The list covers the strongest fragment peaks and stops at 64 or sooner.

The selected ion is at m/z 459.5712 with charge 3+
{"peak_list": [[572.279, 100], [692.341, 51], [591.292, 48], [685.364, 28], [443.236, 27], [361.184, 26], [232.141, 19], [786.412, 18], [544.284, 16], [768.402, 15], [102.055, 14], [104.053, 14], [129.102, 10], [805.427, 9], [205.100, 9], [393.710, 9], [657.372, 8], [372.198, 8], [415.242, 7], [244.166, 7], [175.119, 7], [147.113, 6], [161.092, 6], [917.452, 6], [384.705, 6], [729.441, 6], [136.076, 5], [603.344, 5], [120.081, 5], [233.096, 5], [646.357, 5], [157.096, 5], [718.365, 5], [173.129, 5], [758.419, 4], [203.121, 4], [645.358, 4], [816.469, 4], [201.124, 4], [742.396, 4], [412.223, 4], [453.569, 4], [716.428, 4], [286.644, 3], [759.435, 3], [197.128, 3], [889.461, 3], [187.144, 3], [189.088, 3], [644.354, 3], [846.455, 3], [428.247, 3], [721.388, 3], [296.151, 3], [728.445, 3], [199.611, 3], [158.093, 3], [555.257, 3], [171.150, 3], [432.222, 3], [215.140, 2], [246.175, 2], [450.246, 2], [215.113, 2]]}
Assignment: RTNAEITMVEGR
Certainty: 0.99
Modified residues: none; Molecular formula: C55H97N19O20S; Explained intensity: 79%; Backbone bonds with an ion: 9 of 11; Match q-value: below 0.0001
Assignments: 175.119 [y1]; 232.141 [y2]; 361.184 [y3]; 591.292 [y5]; 296.151 [y5(2+)]; 692.341 [y6]; 805.427 [y7]; 372.198 [b3]; 443.236 [b4]; 572.279 [b5]; 286.644 [b5(2+)]; 685.364 [b6]; 786.412 [b7]; 393.710 [b7(2+)]; 917.452 [b8]; 158.093 [y1-NH3]; 215.113 [y2-NH3]; 555.257 [b5-NH3]; 768.402 [b7-H2O]; 384.705 [b7-H2O(2+)]; 415.242 [a4]; 544.284 [a5]; 657.372 [a6]; 758.419 [a7]; 889.461 [a8]; 453.569 [prec-H2O(3+)]; 187.144 [int(IT-CO)]; 197.128 [int(IT-H2O)]; 205.100 [int(TM-CO)]; 215.140 [int(IT)]; 233.096 [int(TM)]; 102.055 [immonium E]; 104.053 [immonium M]

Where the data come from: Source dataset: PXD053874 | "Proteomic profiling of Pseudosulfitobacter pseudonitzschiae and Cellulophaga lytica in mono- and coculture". The study covers Cellulophaga lytica and Pseudosulfitobacter pseudonitzschiae. Recorded for this sample: material: cells from agar colonies; medium: RMAR agar (1.2% agar). Enzyme: trypsin. Instrument = Orbitrap Exploris 480; fragmentation = HCD.